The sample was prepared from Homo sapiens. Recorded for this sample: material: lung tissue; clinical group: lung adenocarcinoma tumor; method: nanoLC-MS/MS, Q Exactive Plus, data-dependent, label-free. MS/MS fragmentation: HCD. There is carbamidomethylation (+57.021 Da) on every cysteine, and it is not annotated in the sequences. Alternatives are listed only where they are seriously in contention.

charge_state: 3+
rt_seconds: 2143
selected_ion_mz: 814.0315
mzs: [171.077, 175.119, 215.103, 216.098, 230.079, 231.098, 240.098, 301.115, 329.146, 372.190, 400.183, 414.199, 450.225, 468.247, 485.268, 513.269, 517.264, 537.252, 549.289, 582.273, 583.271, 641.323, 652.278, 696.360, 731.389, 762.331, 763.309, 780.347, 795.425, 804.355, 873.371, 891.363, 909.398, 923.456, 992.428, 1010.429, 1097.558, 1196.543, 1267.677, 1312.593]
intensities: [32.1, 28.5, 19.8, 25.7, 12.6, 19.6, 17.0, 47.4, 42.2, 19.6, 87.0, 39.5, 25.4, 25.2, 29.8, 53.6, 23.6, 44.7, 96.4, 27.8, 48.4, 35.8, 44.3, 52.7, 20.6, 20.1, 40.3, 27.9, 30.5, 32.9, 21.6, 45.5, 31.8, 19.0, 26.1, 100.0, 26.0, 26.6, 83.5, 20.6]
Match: VDNALQSGNSQESVTEQDSKDST selected as M+1 (prob. 0.90)
Mods: none; Calculated mass: 2438.0681 Da; Matched intensity: 56%; Bonds covered: 11 of 22; Residues whose order the peaks leave open: V1-D2, S7-E12, S13-V14, T15-E16, K20-T23
Annotated peaks: y4 450.225, y5 537.252, y6 652.278, y7 780.347, y9 1010.429, y11 1196.543, b2 215.103, b3 329.146, b4 400.183, b5 513.269, b6 641.323, y7-18 762.331, y7-17 763.309, y8-18 891.363, y9-18 992.428, b13-18 1312.593, a4 372.190, int QS 216.098, int DN 230.079, int TE 231.098, int DNA 301.115, int DNAL 414.199